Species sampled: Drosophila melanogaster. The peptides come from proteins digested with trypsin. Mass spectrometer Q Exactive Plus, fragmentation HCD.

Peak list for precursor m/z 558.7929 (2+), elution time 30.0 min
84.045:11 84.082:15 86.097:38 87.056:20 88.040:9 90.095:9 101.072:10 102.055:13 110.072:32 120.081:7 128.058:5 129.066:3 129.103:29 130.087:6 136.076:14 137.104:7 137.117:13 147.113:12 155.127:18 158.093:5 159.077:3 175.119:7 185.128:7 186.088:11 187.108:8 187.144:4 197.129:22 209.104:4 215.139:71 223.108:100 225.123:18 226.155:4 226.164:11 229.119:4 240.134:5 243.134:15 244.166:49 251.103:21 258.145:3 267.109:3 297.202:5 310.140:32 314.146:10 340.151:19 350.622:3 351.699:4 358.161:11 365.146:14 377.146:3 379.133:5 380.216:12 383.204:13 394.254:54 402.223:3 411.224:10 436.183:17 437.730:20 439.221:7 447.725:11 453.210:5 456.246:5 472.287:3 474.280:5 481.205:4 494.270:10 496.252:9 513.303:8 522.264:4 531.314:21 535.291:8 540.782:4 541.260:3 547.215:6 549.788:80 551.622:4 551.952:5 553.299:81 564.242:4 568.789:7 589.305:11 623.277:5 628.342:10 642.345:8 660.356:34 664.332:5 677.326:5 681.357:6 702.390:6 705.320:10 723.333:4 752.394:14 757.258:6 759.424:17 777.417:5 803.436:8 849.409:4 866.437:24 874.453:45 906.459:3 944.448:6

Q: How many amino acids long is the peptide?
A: Residues: 10.

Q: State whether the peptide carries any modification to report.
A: Yes, the following: a heavy SILAC label on K10.

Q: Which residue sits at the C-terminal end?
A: K, that is, lysine.

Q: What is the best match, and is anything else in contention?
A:
- ELDVEHPAAK(+8) (0.99)

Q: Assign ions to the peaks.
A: 549.79 is p-H2O(2+), 215.14 is a2, 394.25 is y4, 874.45 is y8, 86.10 is immonium L/I, 660.36 is y6, 110.07 is immonium H, 531.31 is y5, 437.73 is y8(2+), 340.15 is b3-H2O, 155.13 is y1, 225.12 is b2-H2O, 759.42 is y7, 243.13 is b2, 137.12 is y1-H2O, 102.06 is a1, 380.22 is y7(2+), 226.16 is y2, 358.16 is b3, 84.05 is immonium E-H2O, 494.27 is y9(2+), 705.32 is b6-H2O, 88.04 is immonium D, 642.35 is y6-H2O, 439.22 is b4-H2O, 944.45 is b9-H2O, 297.20 is y3, 240.13 is int. PAA, 723.33 is b6, 229.12 is int. LD, 481.21 is int. DVEH, 267.11 is int. EH

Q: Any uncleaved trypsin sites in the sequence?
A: No, none.

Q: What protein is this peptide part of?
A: T-complex protein 1 subunit theta (CCT8, Q7K3J0), residues 75 to 84.